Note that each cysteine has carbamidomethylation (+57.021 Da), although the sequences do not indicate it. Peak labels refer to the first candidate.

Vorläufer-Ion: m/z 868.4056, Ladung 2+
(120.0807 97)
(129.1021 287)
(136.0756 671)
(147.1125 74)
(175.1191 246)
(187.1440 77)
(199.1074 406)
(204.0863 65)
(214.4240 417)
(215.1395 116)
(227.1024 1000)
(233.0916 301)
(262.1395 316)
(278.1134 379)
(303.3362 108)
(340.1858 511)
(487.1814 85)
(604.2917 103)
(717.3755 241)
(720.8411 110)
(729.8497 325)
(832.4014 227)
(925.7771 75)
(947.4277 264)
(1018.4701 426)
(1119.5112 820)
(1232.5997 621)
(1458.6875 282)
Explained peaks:
147.1125	y1 +K
262.1395	y2 +D
604.2917	y5 +NDI
717.3755	y6 +L
832.4014	y7 +D
947.4277	y8 +D
1018.4701	y9 +A
1119.5112	y10 +T
1232.5997	y11 +L
1458.6875	y13 +PE
729.8497	y13(2+)
278.1134	b2 +YN
129.1021	y1-18
720.8411	y13-18(2+)
487.1814	b4-17
187.1440	int. LT-28
199.1074	int. PE-28
215.1395	int. LT
227.1024	int. PE
340.1858	int. PEL
136.0756	imm(Y)
Proposed peptides:
* YNPELTADDLNDIDK (confidence 99%)
Modifications: none
Molecular formula: C74H114N18O30
Monoisotopic mass: 1734.7948 Da
Precursor error: +1.0 ppm
Neutral mass: 1734.797 Da
Order not fixed by the main ion series: Y1-N2, P3-E4, N11-I13

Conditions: Digestion: trypsin. Instrument for these spectra: Q Exactive HF.